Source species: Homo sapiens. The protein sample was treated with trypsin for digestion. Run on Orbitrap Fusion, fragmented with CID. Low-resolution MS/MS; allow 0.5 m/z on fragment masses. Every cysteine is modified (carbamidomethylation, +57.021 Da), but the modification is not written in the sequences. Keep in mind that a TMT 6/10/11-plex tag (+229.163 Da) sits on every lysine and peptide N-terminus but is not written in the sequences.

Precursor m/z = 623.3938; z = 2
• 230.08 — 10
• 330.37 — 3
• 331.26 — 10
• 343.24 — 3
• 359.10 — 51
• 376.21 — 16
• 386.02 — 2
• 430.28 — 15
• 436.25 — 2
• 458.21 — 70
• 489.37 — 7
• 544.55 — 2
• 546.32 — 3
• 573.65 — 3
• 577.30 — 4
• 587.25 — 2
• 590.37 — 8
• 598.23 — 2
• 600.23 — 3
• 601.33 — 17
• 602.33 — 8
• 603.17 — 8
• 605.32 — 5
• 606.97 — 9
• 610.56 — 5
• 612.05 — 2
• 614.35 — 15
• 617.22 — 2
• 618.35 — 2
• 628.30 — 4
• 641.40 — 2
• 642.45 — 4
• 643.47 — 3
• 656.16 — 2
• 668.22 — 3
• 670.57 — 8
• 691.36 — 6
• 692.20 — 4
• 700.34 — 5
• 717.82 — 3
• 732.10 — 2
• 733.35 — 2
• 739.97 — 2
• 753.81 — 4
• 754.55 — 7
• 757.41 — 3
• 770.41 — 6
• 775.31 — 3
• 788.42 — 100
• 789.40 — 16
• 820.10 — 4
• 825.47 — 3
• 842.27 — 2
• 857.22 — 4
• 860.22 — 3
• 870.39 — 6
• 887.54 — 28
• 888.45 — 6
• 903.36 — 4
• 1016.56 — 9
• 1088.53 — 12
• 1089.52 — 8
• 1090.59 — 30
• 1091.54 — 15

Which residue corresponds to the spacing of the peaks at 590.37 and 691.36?
Here the gap is 100.99, a match for threonine (T) with its residue mass of 101.05.

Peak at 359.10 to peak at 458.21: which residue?
Taking the difference yields 99.11, in agreement with valine (V), residue mass 99.07.

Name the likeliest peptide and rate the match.
EVPTTLK (99%)

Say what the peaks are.
a1 = 331.26 | b1 = 359.10 | y1 = 376.21 | a2 = 430.28 | b2 = 458.21 | y2 = 489.37 | y3 = 590.37 | precursor-18^2 = 614.35 | a4 = 628.30 | y4 = 691.36 | b5 = 757.41 | y5-18 = 770.41 | y5 = 788.42 | y5+i = 789.40 | y6 = 887.54 | y6+i = 888.45